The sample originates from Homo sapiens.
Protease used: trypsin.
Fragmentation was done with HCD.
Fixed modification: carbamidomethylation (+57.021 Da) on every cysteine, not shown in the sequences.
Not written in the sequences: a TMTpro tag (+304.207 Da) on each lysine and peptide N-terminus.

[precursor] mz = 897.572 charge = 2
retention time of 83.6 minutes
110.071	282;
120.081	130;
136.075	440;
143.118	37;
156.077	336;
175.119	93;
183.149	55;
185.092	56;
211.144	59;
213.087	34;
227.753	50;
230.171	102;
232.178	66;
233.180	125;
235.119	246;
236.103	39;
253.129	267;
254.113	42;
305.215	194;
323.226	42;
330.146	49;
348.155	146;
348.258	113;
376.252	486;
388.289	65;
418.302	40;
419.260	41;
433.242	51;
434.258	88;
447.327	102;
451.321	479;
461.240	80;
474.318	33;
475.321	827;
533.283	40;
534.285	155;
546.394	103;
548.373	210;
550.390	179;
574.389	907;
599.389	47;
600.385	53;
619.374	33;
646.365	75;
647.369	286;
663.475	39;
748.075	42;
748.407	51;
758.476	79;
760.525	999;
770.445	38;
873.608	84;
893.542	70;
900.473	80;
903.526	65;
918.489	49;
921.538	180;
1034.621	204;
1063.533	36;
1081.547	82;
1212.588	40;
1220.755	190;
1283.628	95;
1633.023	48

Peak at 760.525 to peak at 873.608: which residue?
The gap equals 113.083 and corresponds to leucine or isoleucine (L/I), which has a residue mass of 113.084.

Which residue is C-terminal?
Lysine, K.

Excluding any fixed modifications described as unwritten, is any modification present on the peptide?
None.

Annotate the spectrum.
- y1, 451.321
- y2, 550.390
- y3, 663.475
- y4, 760.525
- y5, 873.608
- y8, 1220.755
- b1, 376.252
- b2, 475.321
- b3, 574.389
- b5, 758.476
- b6, 921.538
- b7, 1034.621
- b6-H2O, 903.526
- a1, 348.258
- a2, 447.327
- a3, 546.394
- a6, 893.542
- internal IP-CO, 183.149
- internal PS, 185.092
- internal IP, 211.144
- internal PSY-H2O, 330.146
- internal PSY, 348.155
- internal PSYI, 461.240
- imm(Y), 136.075
- cleaved tag, 305.215

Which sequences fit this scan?
1. AVVPSYIPLVK (prob. 99%)

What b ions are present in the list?
b1, b2, b3, b5, b6 and b7.

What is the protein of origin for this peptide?
Oxygen-dependent coproporphyrinogen-III oxidase, mitochondrial (CPOX, P36551), residues 360 to 370.

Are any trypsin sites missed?
There are none.